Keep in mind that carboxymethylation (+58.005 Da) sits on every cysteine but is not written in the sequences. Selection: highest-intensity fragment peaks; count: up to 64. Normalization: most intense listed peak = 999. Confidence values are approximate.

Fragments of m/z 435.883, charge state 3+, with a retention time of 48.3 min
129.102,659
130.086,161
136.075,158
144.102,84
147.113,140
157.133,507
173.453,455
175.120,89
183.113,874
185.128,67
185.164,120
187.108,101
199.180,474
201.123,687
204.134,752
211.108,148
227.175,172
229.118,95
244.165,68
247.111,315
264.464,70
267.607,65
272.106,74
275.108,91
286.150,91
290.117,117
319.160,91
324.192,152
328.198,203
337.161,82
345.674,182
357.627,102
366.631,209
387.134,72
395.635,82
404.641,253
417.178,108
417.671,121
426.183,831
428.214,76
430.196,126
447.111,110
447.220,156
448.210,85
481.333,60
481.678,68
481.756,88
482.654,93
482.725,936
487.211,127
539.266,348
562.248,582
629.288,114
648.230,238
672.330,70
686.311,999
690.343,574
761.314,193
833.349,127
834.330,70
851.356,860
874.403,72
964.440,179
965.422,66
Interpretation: EVILCKDQDGK
Match probability: 99%
Runners-up: none close
Modified residues: only the fixed ones
Calculated monoisotopic mass: 1304.6282 Da
Matched intensity: 62%
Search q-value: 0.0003
Source protein: Syntenin-1 (Sdcbp, O08992)
Species: Mus musculus
Order not fixed by the main ion series: E1-V2
Assignments:
129.102  y_1-H2O
130.086  y_1-NH3
147.113  y_1
187.108  y_2-NH3
199.180  internal IL-CO
201.123  a_2
204.134  y_2
211.108  b_2-H2O
227.175  internal IL
229.118  b_2
247.111  internal LC-CO
275.108  internal LC
290.117  internal CK
319.160  y_3
324.192  b_3-H2O
337.161  y_6-NH3++
345.674  y_6++
417.178  y_7-H2O++
417.671  y_7-NH3++
426.183  y_7++
430.196  y_4-NH3
447.220  y_4
482.725  y_8++
487.211  internal KDQD
539.266  y_9++
562.248  y_5
672.330  y_6-H2O
690.343  y_6
833.349  y_7-H2O
834.330  y_7-NH3
851.356  y_7
964.440  y_8

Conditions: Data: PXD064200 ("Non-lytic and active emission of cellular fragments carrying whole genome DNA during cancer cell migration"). Taxon: Mus musculus. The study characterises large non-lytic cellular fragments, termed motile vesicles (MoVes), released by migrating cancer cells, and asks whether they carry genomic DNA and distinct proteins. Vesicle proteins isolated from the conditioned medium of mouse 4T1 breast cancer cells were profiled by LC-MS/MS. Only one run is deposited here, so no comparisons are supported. The enzyme used for digestion was trypsin. Spectra were acquired on Orbitrap Fusion.